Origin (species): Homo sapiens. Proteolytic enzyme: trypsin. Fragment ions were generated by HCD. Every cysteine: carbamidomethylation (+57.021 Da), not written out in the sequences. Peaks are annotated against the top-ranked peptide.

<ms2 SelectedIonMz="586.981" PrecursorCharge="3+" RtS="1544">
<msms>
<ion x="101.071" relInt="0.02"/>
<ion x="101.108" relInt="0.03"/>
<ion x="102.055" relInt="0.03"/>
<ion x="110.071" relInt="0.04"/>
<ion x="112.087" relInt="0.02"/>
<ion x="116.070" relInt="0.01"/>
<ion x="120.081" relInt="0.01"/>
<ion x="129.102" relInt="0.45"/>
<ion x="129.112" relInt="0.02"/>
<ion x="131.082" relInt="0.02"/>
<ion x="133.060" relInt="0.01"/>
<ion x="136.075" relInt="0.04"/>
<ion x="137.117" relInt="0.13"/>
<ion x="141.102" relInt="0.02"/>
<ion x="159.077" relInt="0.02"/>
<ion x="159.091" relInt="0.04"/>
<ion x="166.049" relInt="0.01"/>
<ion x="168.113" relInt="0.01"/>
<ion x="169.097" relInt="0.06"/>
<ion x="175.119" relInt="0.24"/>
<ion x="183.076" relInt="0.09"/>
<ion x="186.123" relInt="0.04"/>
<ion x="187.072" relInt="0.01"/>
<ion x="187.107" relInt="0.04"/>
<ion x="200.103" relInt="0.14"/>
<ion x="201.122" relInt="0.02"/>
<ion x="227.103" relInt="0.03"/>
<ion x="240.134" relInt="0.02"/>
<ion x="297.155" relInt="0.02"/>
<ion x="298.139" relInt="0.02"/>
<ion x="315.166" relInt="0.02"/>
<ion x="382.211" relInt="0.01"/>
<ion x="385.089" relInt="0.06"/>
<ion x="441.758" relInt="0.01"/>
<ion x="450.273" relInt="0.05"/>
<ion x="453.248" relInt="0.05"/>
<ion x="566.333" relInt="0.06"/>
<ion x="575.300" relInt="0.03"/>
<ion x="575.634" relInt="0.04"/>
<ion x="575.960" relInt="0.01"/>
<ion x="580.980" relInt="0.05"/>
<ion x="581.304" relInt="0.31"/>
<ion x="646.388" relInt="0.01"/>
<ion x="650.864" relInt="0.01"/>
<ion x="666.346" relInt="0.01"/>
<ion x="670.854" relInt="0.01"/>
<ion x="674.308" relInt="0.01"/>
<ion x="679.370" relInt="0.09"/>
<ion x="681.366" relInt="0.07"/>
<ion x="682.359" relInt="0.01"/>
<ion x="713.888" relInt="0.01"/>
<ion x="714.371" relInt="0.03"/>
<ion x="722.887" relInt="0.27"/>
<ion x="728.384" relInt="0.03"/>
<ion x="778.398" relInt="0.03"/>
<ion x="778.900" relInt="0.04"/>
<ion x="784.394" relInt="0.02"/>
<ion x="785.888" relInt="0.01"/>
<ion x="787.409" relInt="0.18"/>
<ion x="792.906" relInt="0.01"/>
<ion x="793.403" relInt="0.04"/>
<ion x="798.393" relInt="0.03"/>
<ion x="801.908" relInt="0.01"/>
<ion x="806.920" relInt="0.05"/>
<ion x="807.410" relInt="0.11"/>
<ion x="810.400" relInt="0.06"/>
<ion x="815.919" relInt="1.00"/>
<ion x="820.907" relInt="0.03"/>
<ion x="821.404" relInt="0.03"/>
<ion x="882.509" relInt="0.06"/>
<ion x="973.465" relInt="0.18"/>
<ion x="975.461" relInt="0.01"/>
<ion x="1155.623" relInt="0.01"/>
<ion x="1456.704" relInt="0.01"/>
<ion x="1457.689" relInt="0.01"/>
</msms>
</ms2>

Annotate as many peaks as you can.
815.919 = y14++ | 581.304 = precursor-NH3+++ | 722.887 = y12++ | 175.119 = y1 | 787.409 = y13++ | 807.410 = y14-NH3++ | 679.370 = y11++ | 169.097 = b2-NH3 | 882.509 = y7-NH3 | 806.920 = y14-H2O++ | 450.273 = y7++ | 580.980 = precursor-H2O+++ | 778.900 = y13-NH3++ | 186.123 = b2 | 159.091 = imm W | 102.055 = imm E | 778.398 = y13-H2O++ | 101.108 = a1 | 714.371 = y12-NH3++ | 728.384 = b13++ | 298.139 = b3-NH3 | 784.394 = b14-NH3++ | 112.087 = imm R-NH3 | 159.077 = internal GE-CO | 297.155 = b3-H2O | 129.112 = imm R | 101.071 = imm Q | 315.166 = b3 | 646.388 = y5 | 650.864 = y10++ | 670.854 = y11-NH3++ | 168.113 = b2-H2O | 792.906 = b14++ | 713.888 = y12-H2O++ | 187.072 = internal GE | 1155.623 = y9-NH3 | 441.758 = y7-NH3++ | 674.308 = b7

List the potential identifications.
KGESGQSWPRLTKER
P(correct): 99%

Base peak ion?
m/z 815.919 is due to y14++, that is, the last 14 residues (GESGQSWPRLTKER), charge 2+.

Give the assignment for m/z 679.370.
m/z: 679.370 | Ion: y11++ | Description: the last 11 residues (GQSWPRLTKER), charge 2+

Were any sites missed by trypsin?
The missed-cleavage count is 3, with no cut after K1, R10 and K13.